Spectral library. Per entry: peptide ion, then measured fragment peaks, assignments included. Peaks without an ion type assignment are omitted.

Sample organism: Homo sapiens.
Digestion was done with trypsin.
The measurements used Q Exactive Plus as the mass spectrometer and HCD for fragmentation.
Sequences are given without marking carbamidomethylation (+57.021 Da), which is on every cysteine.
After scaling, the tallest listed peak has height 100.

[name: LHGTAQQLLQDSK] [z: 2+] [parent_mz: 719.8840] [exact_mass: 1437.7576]
m/z (Th)|Height|Ion
101.072|19|imm. Q
110.072|67|imm. H
129.102|100|y1-H2O+
130.086|29|y1-NH3+
147.113|71|y1+
223.156|27|a2+
230.114|9|GTA internal
234.143|42|y2+
251.150|98|b2+
308.171|8|b3+
349.169|9|y3+
477.233|7|y4+
590.310|22|y5+
654.337|8|y12-H2O++
654.835|20|y12-NH3++
663.346|44|y12++
736.370|12|b7+
831.445|9|y7+
849.458|6|b8+
1188.617|67|y11+
Confidence in the match: 99%

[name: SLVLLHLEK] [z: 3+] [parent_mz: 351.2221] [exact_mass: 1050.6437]
m/z (Th)|Height|Ion
110.072|21|imm. H
129.102|39|y1-H2O+
130.087|26|y1-NH3+
147.113|54|y1+
173.128|100|a2+
201.123|16|b2+
320.195|7|y5++
364.233|18|LLH internal
376.736|4|y6++
389.238|7|y3+
413.277|4|b4+
526.297|16|y4+
639.380|22|y5+
752.460|8|y6+
Confidence in the match: 98%